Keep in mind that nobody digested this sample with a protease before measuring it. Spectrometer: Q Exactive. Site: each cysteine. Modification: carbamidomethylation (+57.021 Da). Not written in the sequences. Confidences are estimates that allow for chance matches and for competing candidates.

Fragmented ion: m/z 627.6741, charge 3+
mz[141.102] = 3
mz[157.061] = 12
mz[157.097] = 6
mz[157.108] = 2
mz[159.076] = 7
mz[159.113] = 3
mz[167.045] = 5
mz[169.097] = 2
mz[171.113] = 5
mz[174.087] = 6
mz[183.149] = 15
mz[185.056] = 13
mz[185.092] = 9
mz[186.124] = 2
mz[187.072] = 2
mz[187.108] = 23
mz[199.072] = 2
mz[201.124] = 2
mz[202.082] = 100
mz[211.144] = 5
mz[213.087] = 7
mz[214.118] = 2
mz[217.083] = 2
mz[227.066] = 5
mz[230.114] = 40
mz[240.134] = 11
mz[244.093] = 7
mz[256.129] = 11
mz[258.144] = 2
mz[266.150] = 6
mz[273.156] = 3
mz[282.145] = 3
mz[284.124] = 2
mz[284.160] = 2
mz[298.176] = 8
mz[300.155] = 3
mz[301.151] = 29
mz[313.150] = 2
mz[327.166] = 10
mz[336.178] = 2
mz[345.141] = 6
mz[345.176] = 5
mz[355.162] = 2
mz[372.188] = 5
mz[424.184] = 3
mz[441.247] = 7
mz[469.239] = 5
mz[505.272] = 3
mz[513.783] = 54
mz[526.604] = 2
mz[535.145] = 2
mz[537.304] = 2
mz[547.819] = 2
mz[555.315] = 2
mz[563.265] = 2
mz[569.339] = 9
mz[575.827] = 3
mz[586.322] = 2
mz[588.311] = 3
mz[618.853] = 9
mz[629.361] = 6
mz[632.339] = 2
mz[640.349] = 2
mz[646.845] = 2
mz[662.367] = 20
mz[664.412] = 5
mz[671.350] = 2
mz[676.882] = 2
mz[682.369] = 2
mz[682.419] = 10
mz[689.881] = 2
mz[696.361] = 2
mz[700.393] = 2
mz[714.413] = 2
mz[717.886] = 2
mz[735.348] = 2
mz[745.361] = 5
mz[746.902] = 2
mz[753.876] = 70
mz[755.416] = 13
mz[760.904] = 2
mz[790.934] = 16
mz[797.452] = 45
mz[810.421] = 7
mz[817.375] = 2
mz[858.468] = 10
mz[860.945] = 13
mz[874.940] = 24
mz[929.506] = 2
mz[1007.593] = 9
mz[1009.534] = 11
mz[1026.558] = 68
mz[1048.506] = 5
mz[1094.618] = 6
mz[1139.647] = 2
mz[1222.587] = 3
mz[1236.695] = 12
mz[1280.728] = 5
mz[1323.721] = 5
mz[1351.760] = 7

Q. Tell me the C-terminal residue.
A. N = asparagine.

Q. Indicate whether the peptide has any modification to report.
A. No.

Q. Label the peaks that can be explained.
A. y2 +PN at 230.11, y3 +D at 345.14, y5 +KI at 586.32, y6 +K at 714.41, y8 +GS at 858.47, y9 +A at 929.51, y10 +P at 1026.56, y10^2 at 513.78, y11 +I at 1139.65, y12 +P at 1236.70, y12^2 at 618.85, y13 +S at 1323.72, y13^2 at 662.37, y15^2 +SV at 755.42, y16^2 +A at 790.93, b2 +SN at 202.08, b3 +V at 301.15, b4 +A at 372.19, y2-NH3 at 213.09, y10-NH3 at 1009.53, y10-NH3^2 at 505.27, y15-NH3^2 at 746.90, b2-NH3 at 185.06, b3-NH3 at 284.12, b4-NH3 at 355.16, a2 at 174.09, a3 at 273.16, int. PA-CO at 141.10, int. SP-CO at 157.10, int. AS at 159.08, int. SV-CO at 159.11, int. PA at 169.10, int. VA at 171.11, int. PI-CO at 183.15, int. SP at 185.09, int. NV-CO at 186.12, int. SV at 187.11, int. PI at 211.14, int. NV at 214.12, int. VAS-H2O at 240.13, int. VAS at 258.14, int. VSP-H2O at 266.15, int. VSP at 284.16, int. SPI at 298.18, int. PAGS at 313.15, int. ASVS at 345.18, int. PAGSK at 441.25, int. PAGSKK at 569.34

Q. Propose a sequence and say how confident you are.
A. SNVASVSPIPAGSKKIDPN
Certainty: secure